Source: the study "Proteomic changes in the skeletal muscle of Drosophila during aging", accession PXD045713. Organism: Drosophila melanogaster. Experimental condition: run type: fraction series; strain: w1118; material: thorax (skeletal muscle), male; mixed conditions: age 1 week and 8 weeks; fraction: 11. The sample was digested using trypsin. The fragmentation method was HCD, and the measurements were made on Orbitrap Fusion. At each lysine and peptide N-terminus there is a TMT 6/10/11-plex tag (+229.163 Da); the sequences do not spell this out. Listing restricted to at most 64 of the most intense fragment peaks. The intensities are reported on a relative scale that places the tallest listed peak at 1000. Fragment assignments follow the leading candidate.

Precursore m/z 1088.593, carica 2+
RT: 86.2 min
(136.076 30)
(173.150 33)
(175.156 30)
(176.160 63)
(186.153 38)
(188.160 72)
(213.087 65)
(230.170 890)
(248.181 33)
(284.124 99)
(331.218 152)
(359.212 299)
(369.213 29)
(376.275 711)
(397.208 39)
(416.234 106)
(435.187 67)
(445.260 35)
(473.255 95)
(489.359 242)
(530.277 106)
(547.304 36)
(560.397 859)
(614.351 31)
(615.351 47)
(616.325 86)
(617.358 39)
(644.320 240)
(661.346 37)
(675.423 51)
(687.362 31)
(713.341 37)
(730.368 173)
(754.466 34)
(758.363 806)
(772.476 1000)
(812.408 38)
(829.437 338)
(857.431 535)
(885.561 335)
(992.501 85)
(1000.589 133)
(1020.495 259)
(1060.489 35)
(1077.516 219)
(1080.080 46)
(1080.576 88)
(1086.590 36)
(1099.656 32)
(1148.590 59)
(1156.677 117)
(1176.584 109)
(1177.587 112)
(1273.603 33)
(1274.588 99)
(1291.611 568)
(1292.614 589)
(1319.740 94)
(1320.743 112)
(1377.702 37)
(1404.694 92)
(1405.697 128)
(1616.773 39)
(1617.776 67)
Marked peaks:
- 376.28: y1
- 489.36: y2
- 560.40: y3
- 675.42: y4
- 772.48: y5
- 885.56: y6
- 1000.59: y7
- 1099.66: y8
- 1156.68: y9
- 1319.74: y10
- 359.21: b1
- 416.23: b2
- 473.26: b3
- 530.28: b4
- 644.32: b5
- 758.36: b6
- 857.43: b7
- 1020.50: b8
- 1077.52: b9
- 1176.58: b10
- 1291.61: b11
- 1404.69: b12
- 1616.77: b14
- 754.47: y5-H2O
- 1060.49: b9-NH3
- 1273.60: b11-H2O
- 1274.59: b11-NH3
- 331.22: a1
- 445.26: a3
- 616.33: a5
- 730.37: a6
- 829.44: a7
- 992.50: a8
- 1148.59: a10
- 1080.08: parent-NH3^2+
- 213.09: PD internal
- 284.12: PDA internal
- 397.21: IPDA internal
- 435.19: YGVD internal
- 136.08: imm. Y
- 230.17: tag ion
- 1080.58: parent-NH3^2+ 13C
- 1177.59: b10 13C
- 1292.61: b11 13C
- 1320.74: y10 13C
- 1405.70: b12 13C
- 1617.78: b14 13C
Proposed peptide: EGGGNNVYGVDIPDALK
Confidence: 90%
Modified residues: only the fixed ones
Chemical formula: C90[13C]8H156N22[15N]2O31
Bond coverage: 16 of 16
Observed mass: 2175.171 Da